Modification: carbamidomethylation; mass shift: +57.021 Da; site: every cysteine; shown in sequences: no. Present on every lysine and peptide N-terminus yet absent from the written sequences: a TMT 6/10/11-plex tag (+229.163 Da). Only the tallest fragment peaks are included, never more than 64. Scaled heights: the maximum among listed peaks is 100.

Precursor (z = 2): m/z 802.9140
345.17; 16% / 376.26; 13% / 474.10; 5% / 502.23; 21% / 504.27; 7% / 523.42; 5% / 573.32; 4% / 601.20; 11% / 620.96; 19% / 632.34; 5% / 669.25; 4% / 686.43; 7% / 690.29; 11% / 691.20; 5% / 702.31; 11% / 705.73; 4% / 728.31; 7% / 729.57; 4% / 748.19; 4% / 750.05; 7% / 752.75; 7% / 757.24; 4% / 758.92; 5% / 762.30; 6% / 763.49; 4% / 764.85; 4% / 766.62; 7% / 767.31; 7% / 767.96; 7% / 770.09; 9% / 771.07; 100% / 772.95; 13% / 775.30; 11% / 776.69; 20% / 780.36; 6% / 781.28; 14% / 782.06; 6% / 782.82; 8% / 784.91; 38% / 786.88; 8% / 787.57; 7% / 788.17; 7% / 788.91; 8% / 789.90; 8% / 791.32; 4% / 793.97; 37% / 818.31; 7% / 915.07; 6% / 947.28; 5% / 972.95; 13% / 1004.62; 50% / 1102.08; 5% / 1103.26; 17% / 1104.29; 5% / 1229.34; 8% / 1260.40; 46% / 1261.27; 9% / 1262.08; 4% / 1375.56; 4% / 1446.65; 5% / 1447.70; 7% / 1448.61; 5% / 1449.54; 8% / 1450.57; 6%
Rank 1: N[+0.9840]SAEGTEYFK
Estimated probability: 90%
Next best: none close
Modified residues: deamidation on N1 | Formula: C66[13C]8H111N13[15N]2O24 | Calculated mass: 1603.8135 Da | Error: -0.1 ppm | Share of listed intensity explained: 20% | Species: Homo sapiens | Neutral mass: 1603.813 Da
Fragment ions:
345.17; 16% (b1) / 376.26; 13% (y1) / 474.10; 5% (unknown) / 502.23; 21% (unknown) / 504.27; 7% (unknown) / 523.42; 5% (unknown) / 573.32; 4% (unknown) / 601.20; 11% (unknown) / 620.96; 19% (unknown) / 632.34; 5% (unknown) / 669.25; 4% (y3-NH3) / 686.43; 7% (y3) / 690.29; 11% (unknown) / 691.20; 5% (unknown) / 702.31; 11% (unknown) / 705.73; 4% (unknown) / 728.31; 7% (unknown) / 729.57; 4% (unknown) / 748.19; 4% (unknown) / 750.05; 7% (unknown) / 752.75; 7% (unknown) / 757.24; 4% (unknown) / 758.92; 5% (unknown) / 762.30; 6% (a6) / 763.49; 4% (unknown) / 764.85; 4% (unknown) / 766.62; 7% (unknown) / 767.31; 7% (unknown) / 767.96; 7% (unknown) / 770.09; 9% (unknown) / 771.07; 100% (unknown) / 772.95; 13% (unknown) / 775.30; 11% (unknown) / 776.69; 20% (unknown) / 780.36; 6% (unknown) / 781.28; 14% (unknown) / 782.06; 6% (unknown) / 782.82; 8% (unknown) / 784.91; 38% (unknown) / 786.88; 8% (unknown) / 787.57; 7% (unknown) / 788.17; 7% (unknown) / 788.91; 8% (unknown) / 789.90; 8% (unknown) / 791.32; 4% (unknown) / 793.97; 37% (p-H2O++) / 818.31; 7% (unknown) / 915.07; 6% (unknown) / 947.28; 5% (unknown) / 972.95; 13% (unknown) / 1004.62; 50% (unknown) / 1102.08; 5% (unknown) / 1103.26; 17% (unknown) / 1104.29; 5% (unknown) / 1229.34; 8% (b9) / 1260.40; 46% (y9) / 1261.27; 9% (y9 iso1) / 1262.08; 4% (unknown) / 1375.56; 4% (unknown) / 1446.65; 5% (unknown) / 1447.70; 7% (unknown) / 1448.61; 5% (unknown) / 1449.54; 8% (unknown) / 1450.57; 6% (unknown)

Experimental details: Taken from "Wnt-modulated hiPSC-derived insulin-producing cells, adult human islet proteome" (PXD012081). This one is from Homo sapiens. Conditions of this sample: run type: fraction series; material: hiPSC-derived pancreatic endocrine cells and adult pancreatic islets (mixed in TMT pool); extract: basic pH reversed-phase peptide fraction. Proteolysis: trypsin. Which instrument and fragmentation? Orbitrap Fusion and CID. Fragments were measured at unit resolution, so match them within 0.5 m/z.